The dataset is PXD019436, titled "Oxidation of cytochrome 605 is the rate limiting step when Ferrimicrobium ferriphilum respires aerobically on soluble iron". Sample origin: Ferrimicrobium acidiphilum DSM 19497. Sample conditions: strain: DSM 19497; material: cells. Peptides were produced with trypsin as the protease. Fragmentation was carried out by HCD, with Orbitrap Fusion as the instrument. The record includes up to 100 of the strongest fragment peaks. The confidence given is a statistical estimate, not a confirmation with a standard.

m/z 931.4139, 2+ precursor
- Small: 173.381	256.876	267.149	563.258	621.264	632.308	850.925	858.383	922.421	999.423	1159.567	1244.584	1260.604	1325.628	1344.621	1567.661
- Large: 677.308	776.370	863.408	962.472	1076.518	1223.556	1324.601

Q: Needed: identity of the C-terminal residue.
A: The residue is arginine (R).

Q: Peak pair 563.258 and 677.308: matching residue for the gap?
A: The gap comes to 114.050. The residue that fits is asparagine (N), residue mass 114.043.

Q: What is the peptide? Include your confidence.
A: FFDGATM[Oxidation]NVSVNC[Carbamidomethyl]IDR
Probability correct: 0.99

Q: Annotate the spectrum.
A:
y7	863.41
y11	1324.60
y9	1076.52
y5	677.31
y10	1223.56
y8	962.47
y6	776.37
y14	1567.66
b9	999.42
y4	563.26
y11-64	1260.60
precursor-18^2	922.42
a2	267.15
b6-18	621.26

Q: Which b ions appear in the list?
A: b9.